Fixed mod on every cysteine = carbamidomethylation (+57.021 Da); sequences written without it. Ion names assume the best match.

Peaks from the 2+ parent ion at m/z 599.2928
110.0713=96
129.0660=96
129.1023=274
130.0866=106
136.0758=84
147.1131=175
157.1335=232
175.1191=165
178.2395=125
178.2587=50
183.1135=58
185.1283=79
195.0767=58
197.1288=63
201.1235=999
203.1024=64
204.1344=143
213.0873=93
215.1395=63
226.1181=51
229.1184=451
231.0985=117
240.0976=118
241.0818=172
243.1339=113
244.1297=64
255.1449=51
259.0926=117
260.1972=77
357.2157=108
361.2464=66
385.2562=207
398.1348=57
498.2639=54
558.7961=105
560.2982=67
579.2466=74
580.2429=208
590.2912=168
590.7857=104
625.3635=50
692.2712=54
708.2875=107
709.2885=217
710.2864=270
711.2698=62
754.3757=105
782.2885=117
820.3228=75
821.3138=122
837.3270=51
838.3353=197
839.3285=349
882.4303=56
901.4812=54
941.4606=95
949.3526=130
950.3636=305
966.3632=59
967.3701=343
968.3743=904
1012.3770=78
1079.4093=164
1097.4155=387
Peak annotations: y(1)+ 147.1131; y(2)+ 260.1972; y(3)+ 361.2464; y(5)+ 625.3635; y(8)+ 941.4606; y(1)-H2O+ 129.1023; y(1)-NH3+ 130.0866; b(2)-NH3+ 240.0976; b(7)-NH3+ 820.3228; precursor-H2O++ 590.2912; precursor-NH3++ 590.7857; imm. Y 136.0758
Proposed peptide: QQDSNTYTLK
Estimated probability: 0.90
Mass error: +3.1 ppm
Bond coverage: 5 of 9
Precursor neutral mass: 1196.571 Da
Residues whose order the peaks leave open: D3-N5, T6-Y7

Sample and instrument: The sample comes from Moorella thermoacetica ATCC 39073. Sample conditions: strain: ATCC 39073. Peptides were produced with trypsin as the protease. Acquisition details: instrument Orbitrap Fusion Lumos, fragmentation HCD.